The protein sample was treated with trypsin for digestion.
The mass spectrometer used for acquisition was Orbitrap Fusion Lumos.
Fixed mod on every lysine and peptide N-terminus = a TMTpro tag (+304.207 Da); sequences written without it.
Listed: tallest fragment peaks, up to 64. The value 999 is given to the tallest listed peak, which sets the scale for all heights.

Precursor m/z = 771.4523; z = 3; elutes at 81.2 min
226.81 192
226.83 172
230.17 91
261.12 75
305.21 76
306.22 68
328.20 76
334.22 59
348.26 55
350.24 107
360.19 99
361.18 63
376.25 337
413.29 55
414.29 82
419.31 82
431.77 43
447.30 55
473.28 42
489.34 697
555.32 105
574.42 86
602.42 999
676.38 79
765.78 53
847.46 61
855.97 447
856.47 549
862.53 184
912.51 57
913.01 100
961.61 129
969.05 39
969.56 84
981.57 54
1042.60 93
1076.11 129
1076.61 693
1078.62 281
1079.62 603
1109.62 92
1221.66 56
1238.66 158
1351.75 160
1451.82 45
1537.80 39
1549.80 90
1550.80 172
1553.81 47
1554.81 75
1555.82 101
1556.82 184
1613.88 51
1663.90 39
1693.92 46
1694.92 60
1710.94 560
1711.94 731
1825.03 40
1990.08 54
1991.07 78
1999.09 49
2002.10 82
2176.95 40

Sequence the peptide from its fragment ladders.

Precursor (3+) at m/z 771.4523: neutral mass 2311.335 Da.

y ladder from the C-terminus, baseline water + proton = 19.018:
y? 361.18: +342.16 = a gap that could be R + W
y? 981.57: +620.39 = a gap that this step does not resolve
y? 1109.62: +128.05 = Q
y? 1238.66: +129.04 = E
y? 1351.75: +113.09 = L/I
y? 1613.88: +262.13 = a gap that could be V + Y
y? 1710.94: +97.06 = P
Going from the last y ion to the whole peptide (MH+): 601.40 = a gap that this step does not resolve

b ladder, read from the N-terminal end, beginning with a proton (1.007):
b1 376.25: +375.24 = A with the terminal +304.21
b2 489.34: +113.09 = L/I
b3 602.42: +113.08 = L/I
b5 862.53: +260.11 = a gap that could be L/I + M(+15.99), or P + Y
b6 961.61: +99.08 = V

Between the cleavages of b 862.53 and y 1613.88, by the precursor mass: 163.06 = Y

From these steps alone: ALLPYVLEQ[620.39][342.16]. I and L are not distinguished.

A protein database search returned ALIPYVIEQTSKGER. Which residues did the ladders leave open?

TSK(tmtpro) accounts for the 620.39 gap (calc. 620.382).
GER accounts for the 342.16 gap (calc. 342.165).
The peptide's calculated mass is 2311.340 Da.

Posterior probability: 99%
Fragment matches: 261.12 int PY, 305.21 intact tag, 348.26 a1, 360.19 int PYV, 361.18 y3, 376.25 b1, 473.28 int IPYV, 489.34 b2, 555.32 y7++, 574.42 a3, 602.42 b3, 676.38 y9++, 765.78 p-NH3+++, 847.46 y12-NH3++, 855.97 y12++, 856.47 y12++ isotope, 862.53 b5, 912.51 y13++, 913.01 y13++ isotope, 961.61 b6, 969.05 y14++, 969.56 y14++ isotope, 981.57 y6, 1109.62 y7, 1238.66 y8, 1351.75 y9, 1613.88 y11, 1693.92 y12-NH3, 1694.92 y12-NH3 isotope, 1710.94 y12, 1711.94 y12 isotope